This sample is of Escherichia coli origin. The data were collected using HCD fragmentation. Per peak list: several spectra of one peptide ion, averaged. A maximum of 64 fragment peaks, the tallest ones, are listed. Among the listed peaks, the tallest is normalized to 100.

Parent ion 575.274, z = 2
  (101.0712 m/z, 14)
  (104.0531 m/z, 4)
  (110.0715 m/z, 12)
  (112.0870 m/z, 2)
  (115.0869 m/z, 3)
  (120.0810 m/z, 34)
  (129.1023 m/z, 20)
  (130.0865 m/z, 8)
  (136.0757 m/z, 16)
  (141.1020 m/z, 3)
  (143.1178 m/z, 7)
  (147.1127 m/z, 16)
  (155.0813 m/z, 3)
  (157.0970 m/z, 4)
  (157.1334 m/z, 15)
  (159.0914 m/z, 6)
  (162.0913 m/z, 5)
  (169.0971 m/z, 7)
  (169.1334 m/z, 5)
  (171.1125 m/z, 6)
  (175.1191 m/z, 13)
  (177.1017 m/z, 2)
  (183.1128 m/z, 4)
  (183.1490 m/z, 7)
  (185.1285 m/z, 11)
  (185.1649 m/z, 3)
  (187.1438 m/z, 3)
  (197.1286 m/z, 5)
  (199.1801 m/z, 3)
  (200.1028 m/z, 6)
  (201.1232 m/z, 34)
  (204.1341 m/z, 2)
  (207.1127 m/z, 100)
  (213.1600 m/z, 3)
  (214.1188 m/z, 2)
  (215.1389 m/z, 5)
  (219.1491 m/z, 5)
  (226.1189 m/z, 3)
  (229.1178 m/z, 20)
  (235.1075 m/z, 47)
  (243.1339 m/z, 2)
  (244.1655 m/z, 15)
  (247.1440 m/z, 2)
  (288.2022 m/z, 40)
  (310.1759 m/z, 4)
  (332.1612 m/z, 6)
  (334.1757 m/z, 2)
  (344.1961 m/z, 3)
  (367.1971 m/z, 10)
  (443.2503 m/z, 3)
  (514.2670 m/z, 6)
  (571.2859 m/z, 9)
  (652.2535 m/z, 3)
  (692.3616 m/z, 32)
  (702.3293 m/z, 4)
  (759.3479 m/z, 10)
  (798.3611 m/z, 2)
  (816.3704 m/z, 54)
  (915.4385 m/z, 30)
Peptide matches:
1. SFVGGMGFGYK, 99%
Molecular formula: C54H76N12O14S
Monoisotopic mass: 1148.5325 Da
Intensity explained: 55%
What each peak is: 207.1127 a2, 816.3704 y8, 235.1075 b2, 120.0810 immonium F, 915.4385 y9, 129.1023 y1-H2O, 136.0757 immonium Y, 147.1127 y1, 759.3479 y7, 367.1971 y3, 571.2859 y5, 130.0865 y1-NH3, 514.2670 y4, 219.1491 int. FV-CO, 310.1759 y2, 157.0970 int. VG, 104.0531 immonium M, 702.3293 y6, 334.1757 b3, 214.1188 int. VGG, 247.1440 int. FV